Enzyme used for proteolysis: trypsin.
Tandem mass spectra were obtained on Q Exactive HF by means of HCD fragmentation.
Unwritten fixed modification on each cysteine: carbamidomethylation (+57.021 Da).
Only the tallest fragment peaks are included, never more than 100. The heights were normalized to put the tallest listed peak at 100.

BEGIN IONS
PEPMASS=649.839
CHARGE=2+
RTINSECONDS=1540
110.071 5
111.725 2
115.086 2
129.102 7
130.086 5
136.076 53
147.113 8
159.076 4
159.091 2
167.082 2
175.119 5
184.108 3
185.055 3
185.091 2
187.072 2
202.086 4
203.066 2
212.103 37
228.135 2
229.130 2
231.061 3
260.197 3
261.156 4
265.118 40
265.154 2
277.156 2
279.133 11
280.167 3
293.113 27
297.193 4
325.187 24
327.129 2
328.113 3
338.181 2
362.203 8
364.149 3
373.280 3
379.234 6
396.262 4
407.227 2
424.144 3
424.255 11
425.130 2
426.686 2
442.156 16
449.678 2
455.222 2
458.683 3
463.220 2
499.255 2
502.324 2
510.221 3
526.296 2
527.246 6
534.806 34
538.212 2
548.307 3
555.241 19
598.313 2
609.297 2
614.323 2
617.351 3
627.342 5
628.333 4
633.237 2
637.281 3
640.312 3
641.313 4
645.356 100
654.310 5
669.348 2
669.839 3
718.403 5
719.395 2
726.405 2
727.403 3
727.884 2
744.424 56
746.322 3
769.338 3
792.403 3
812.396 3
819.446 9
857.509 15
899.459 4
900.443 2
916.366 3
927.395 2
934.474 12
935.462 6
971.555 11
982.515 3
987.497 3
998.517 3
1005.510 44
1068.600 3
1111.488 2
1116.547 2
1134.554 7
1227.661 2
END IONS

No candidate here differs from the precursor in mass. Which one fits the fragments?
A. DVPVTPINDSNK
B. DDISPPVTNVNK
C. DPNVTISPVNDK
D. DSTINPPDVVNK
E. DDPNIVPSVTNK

DDPNIVPSVTNK (E). How many b and y ions match? 4 for A, 5 for B, 3 for C, 3 for D and 15 for E.

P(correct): 0.90
Explained peaks:
* 147.113 = y1
* 261.156 = y2
* 362.203 = y3
* 548.307 = y5
* 645.356 = y6
* 744.424 = y7
* 857.509 = y8
* 971.555 = y9
* 1068.600 = y10
* 534.806 = y10^2
* 231.061 = b2
* 328.113 = b3
* 442.156 = b4
* 555.241 = b5
* 654.310 = b6
* 129.102 = y1-H2O
* 130.086 = y1-NH3
* 627.342 = y6-H2O
* 628.333 = y6-NH3
* 727.403 = y7-NH3
* 526.296 = y10-NH3^2
* 424.144 = b4-H2O
* 425.130 = b4-NH3
* 538.212 = b5-NH3
* 637.281 = b6-NH3
* 203.066 = a2
* 527.246 = a5
* 641.313 = p-NH3^2
* 167.082 = int(PS-H2O)
* 184.108 = int(PN-CO)
* 185.091 = int(PS)
* 212.103 = int(PN)
* 228.135 = int(NI)
* 325.187 = int(PNI)
* 327.129 = int(DPN)
* 424.255 = int(PNIV)
Likely co-fragmented peptide: YEADTTDELLK (2+, m/z 649.31): y2 260.197, b2 293.113, b3 364.149, y3 373.280, y4 502.324, y5 617.351, y6 718.403, y7 819.446, y8 934.474, y9 1005.510, y10 1134.554